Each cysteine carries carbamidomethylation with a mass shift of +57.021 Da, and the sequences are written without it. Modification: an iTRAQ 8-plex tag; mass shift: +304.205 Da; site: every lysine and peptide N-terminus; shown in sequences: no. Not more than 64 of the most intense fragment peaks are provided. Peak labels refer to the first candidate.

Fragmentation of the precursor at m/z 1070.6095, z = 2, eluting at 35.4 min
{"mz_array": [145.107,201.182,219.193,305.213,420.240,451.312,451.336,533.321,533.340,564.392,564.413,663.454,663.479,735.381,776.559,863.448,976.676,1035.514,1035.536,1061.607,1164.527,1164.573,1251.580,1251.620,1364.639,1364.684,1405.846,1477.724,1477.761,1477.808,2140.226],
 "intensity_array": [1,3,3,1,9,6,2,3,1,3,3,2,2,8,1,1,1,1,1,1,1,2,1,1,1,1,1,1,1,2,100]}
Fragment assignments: {"305.213": "tag ion", "420.240": "b1+", "451.312": "y1+", "533.321": "b2+", "564.392": "y2+", "663.479": "y3+", "735.381": "b4+", "776.559": "y4+", "863.448": "b5+", "976.676": "y6+", "1035.536": "b7+", "1061.607": "prec-H2O++", "1164.573": "b8+", "1251.620": "b9+", "1364.684": "b10+", "1405.846": "y10+", "1477.761": "b11+", "2140.226": "prec+"}
Interpretation: DISDQTAESLLVLK
Reliability: 0.99
Chemical formula: C80[13C]14H162N22[15N]2O31
Monoisotopic mass: 2139.2248 Da
Intensity explained: 86%
Bond coverage: 11 of 13
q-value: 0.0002
Source protein: Eukaryotic translation initiation factor 3 subunit I (Ahy_B03g061977, A0A444ZSN4)
Stretches of unproven order: S3-D4, T6-A7

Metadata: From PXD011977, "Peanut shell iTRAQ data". Taxonomy: Arachis hypogaea. Sample conditions: run type: fraction series; material: shell; extract: high-pH reversed-phase peptide fraction; itraq channels: mixed treatment conditions. Digested with trypsin. For these measurements the instrument was TripleTOF 5600.